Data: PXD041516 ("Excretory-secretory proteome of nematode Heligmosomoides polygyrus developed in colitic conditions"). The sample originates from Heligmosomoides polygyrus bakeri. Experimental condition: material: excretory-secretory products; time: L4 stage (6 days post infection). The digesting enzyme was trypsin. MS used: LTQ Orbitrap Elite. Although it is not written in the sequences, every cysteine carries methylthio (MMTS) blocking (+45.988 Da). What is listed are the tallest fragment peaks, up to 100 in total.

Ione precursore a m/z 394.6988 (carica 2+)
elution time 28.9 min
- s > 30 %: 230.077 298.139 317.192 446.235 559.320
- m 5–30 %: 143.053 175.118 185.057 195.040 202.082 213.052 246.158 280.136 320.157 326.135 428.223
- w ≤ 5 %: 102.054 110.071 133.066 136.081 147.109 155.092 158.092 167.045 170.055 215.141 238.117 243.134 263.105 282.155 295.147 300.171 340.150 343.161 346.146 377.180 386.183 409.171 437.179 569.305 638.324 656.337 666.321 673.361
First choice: DNLEAAR
Certainty: firm
Elemental formula: C31H53N11O13
Theoretical neutral mass: 787.3824 Da
Precursor mass error: +0.8 ppm
Share of listed intensity explained: 76%
Cleavages seen: 6 of 6
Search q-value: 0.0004
Order not shown by the fragments: none
Fragment annotation:
317.192,y3
446.235,y4
230.077,b2
559.320,y5
175.118,y1
428.223,y4-18
202.082,a2
213.052,b2-17
246.158,y2
326.135,b3-17
343.161,b3
656.337,y6-17
158.092,y1-17
243.134,internal LE
386.183,parent-17^2
215.141,internal LE-28
102.054,immonium E
673.361,y6